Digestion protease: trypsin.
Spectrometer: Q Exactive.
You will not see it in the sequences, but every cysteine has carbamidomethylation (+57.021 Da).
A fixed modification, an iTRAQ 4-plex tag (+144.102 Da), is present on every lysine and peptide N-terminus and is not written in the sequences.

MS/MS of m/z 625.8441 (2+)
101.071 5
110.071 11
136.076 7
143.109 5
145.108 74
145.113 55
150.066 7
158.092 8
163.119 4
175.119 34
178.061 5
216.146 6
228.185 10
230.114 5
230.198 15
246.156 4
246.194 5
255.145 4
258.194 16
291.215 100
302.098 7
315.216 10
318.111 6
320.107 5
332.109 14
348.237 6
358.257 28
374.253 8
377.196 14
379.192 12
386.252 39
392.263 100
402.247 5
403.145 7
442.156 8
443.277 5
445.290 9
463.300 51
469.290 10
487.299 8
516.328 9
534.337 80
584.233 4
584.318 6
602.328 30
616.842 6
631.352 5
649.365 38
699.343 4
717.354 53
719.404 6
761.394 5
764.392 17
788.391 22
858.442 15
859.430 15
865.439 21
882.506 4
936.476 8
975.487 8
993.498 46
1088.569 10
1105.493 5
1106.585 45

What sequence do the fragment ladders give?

A neutral mass of 1249.674 Da follows from the precursor at m/z 625.8441 with charge 2+.

Take water plus a proton (19.018) as the start and read the y series from the C-terminus:
y1 291.215: +272.197 = K(+144.10)
y2 392.263: +101.048 = T
y3 463.300: +71.037 = A
y4 534.337: +71.037 = A
y5 649.365: +115.028 = D
y6 764.392: +115.027 = D
y7 865.439: +101.047 = T
y8 936.476: +71.037 = A
y9 993.498: +57.022 = G
Interval from the last y ion to the full peptide (MH+): 257.18 = L/I with the terminal +144.10

Reading the b ions from the N-terminus, with a proton (1.007) as the start:
b1 258.194: +257.187 = L/I with the terminal +144.10
b2 315.216: +57.022 = G
b3 386.252: +71.036 = A
b4 487.299: +101.047 = T
b5 602.328: +115.029 = D
b6 717.354: +115.026 = D
b7 788.391: +71.037 = A
b8 859.430: +71.039 = A
From: last b ion; to: whole peptide (MH+ - H2O); difference: 373.24 = possibly K(+144.10) + T

IGATDDAATK, calculated mass 1249.676 Da, is the peptide that was matched. These steps cannot tell L from I.

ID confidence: firm, 99%
Fragment matches:
whole tag	145.11
int. GAT	230.11
a1	230.20
b1	258.19
y1	291.22
int. DDA	302.10
b2	315.22
int. TDD	332.11
a3	358.26
y2-18	374.25
b3	386.25
y2	392.26
int. ATDD	403.15
y3-18	445.29
y3	463.30
b4-18	469.29
b4	487.30
y4-18	516.33
y4	534.34
b5-18	584.32
b5	602.33
precursor-18^2+	616.84
y5-18	631.35
y5	649.37
b6-18	699.34
b6	717.35
y6	764.39
b7	788.39
b8	859.43
y7	865.44
y8	936.48
y9-18	975.49
y9	993.50